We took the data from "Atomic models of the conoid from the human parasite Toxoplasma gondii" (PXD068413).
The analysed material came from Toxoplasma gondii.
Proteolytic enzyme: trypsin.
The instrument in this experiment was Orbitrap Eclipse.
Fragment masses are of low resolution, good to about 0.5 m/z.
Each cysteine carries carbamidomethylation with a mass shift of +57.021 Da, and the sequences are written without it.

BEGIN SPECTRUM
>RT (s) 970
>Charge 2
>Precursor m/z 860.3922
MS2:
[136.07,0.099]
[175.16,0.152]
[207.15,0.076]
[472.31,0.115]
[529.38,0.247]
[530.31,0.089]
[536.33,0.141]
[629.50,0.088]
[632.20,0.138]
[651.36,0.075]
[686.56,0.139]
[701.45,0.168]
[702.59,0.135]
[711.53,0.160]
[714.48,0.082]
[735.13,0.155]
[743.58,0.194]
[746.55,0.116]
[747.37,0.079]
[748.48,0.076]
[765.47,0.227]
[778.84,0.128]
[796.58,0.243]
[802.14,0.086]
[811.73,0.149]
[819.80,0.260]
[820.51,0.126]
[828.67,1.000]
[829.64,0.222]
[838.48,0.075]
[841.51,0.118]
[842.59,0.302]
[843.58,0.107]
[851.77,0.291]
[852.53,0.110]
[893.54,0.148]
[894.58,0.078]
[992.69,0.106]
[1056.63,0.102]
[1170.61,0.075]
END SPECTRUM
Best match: YANNSNYKNDTM[Oxidation]IR
Confidence in the match: near certain, 99%
Alternative assignments: -
Chemical formula: C71H110N22O26S; Error: +0.9 ppm; Bonds covered: 11 of 13; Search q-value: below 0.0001; Taxon: Toxoplasma gondii; Measured neutral mass: 1718.770 Da; Order not shown by the fragments: T11-I13
Assignments:
mz,ion
175.16,y1+
536.33,y4+
651.36,y5+
765.47,y6+
893.54,y7+
1056.63,y8+
1170.61,y9+
629.50,y10++
686.56,y11++
743.58,y12++
778.84,y13++
207.15,a2+
851.77,prec-H2O++
894.58,y7+ 13C